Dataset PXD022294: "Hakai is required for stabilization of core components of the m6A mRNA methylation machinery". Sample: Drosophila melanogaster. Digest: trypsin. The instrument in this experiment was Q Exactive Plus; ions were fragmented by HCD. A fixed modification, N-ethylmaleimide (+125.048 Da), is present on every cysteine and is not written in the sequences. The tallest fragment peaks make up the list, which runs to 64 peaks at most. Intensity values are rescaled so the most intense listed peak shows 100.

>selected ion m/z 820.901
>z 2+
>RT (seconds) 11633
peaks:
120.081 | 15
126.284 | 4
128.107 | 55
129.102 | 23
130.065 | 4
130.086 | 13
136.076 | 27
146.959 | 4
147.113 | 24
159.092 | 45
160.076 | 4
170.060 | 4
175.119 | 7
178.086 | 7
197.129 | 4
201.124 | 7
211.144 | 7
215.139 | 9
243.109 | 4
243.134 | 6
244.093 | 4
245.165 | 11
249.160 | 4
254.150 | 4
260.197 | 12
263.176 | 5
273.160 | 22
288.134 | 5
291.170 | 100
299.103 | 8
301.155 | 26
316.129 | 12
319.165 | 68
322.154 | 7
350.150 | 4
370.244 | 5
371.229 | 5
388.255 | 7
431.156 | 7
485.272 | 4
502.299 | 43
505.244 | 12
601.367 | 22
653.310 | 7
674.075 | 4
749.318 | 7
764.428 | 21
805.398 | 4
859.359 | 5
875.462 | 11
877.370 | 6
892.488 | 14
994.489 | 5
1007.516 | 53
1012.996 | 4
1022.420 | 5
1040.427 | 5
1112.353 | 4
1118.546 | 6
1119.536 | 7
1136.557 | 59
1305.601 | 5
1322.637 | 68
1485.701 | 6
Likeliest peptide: [+42.0106]-LYWEDQYVNQIK
Reliability: likely
Also possible: n/a
Matched peaks: a1 at 128.107; y1-H2O at 129.102; y1-NH3 at 130.086; Y immonium at 136.076; y1 at 147.113; W immonium at 159.092; internal-NQ at 243.109; internal-DQ at 244.093; y2 at 260.197; internal-WE-CO at 288.134; a2 at 291.170; b2-H2O at 301.155; internal-WE at 316.129; b2 at 319.165; internal-YW-CO at 322.154; internal-YW at 350.150; y3-H2O at 370.244; y3-NH3 at 371.229; y3 at 388.255; internal-WED at 431.156; y4-NH3 at 485.272; y4 at 502.299; b3 at 505.244; y5 at 601.367; y10-NH3++ at 653.310; b5 at 749.318; y6 at 764.428; b6-H2O at 859.359; y7-NH3 at 875.462; b6 at 877.370; y7 at 892.488; y8 at 1007.516; b7-H2O at 1022.420; b7 at 1040.427; y9-H2O at 1118.546; y9-NH3 at 1119.536; y9 at 1136.557; y10-NH3 at 1305.601; y10 at 1322.637; y11 at 1485.701